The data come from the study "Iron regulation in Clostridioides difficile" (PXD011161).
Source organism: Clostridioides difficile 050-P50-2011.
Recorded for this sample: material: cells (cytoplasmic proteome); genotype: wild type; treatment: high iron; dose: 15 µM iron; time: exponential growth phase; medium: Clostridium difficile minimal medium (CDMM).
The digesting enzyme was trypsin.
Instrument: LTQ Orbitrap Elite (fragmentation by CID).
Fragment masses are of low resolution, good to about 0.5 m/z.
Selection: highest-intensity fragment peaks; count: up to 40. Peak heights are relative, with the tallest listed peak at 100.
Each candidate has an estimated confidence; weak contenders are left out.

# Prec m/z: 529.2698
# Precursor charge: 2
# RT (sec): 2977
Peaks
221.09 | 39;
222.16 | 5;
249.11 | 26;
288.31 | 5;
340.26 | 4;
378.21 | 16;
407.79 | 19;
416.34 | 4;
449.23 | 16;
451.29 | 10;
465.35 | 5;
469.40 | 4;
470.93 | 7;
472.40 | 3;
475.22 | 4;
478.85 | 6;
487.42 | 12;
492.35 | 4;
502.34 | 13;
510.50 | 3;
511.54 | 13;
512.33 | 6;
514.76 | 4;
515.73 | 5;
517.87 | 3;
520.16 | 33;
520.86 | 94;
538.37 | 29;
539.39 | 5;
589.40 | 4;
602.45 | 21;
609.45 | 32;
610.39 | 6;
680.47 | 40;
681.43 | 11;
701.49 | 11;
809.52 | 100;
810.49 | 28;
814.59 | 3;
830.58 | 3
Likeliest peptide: TFEAASYLR
Match confidence: 0.99
Elemental formula: C48H72N12O15; Mass error: +1.0 ppm; Neutral mass: 1056.525 Da
Ions assigned: y2 (288.31), y3 (451.29), y4 (538.37), y5 (609.45), y6 (680.47), y7 (809.52), y8++ (478.85), b2 (249.11), b3 (378.21), b4 (449.23), b5-H2O (502.34), b6-H2O (589.40), a2 (221.09), a5 (492.35), y4 iso1 (539.39), y5 iso1 (610.39), y6 iso1 (681.43), y7 iso1 (810.49)